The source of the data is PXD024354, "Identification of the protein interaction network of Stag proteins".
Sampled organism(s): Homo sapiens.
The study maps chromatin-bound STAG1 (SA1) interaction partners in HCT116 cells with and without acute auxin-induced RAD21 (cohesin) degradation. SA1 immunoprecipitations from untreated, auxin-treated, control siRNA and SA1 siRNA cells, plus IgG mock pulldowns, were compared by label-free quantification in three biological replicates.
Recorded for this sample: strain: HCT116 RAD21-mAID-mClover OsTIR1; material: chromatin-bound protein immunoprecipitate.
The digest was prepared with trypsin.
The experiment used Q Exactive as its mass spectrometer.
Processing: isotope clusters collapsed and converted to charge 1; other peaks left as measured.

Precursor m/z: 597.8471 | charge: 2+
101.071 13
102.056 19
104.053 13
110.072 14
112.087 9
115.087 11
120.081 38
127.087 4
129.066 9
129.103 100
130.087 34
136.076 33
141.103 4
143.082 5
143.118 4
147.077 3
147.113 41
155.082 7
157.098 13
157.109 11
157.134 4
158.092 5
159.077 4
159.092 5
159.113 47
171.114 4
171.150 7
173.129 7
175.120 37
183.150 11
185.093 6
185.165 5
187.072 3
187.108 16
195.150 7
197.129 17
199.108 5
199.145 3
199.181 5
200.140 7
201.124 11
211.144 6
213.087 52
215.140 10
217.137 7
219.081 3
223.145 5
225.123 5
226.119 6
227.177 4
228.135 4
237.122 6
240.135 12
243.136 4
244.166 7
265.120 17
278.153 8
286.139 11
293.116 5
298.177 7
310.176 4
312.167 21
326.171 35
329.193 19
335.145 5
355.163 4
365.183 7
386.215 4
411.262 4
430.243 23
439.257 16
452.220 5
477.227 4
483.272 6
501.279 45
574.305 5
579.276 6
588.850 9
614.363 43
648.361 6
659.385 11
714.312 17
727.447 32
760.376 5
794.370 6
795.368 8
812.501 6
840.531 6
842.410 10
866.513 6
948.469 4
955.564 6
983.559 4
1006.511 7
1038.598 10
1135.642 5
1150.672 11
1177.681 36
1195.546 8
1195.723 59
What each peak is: 112.087 (imm(R-NH3)); 115.087 (a2); 143.082 (b2); 157.109 (y1-H2O); 158.092 (y1-NH3); 175.120 (y1); 240.135 (b3); 312.167 (y3-NH3); 326.171 (PDI internal); 329.193 (y3); 355.163 (b4); 430.243 (y4); 439.257 (PDIL internal); 483.272 (y5-H2O); 501.279 (y5); 614.363 (y6); 727.447 (y7); 840.531 (y8); 955.564 (y9)
Best match: AAPDILIATPGR
Estimated probability: 99%
Other candidates: none
Chemical formula: C53H91N15O16
Calculated mass: 1193.6768 Da
Backbone bonds with an ion: 9 of 11
Protein: Probable ATP-dependent RNA helicase DDX27 (DDX27, Q96GQ7)
Protein's organism: Homo sapiens
Measured neutral mass: 1193.680 Da
Residues whose order the peaks leave open: P10-G11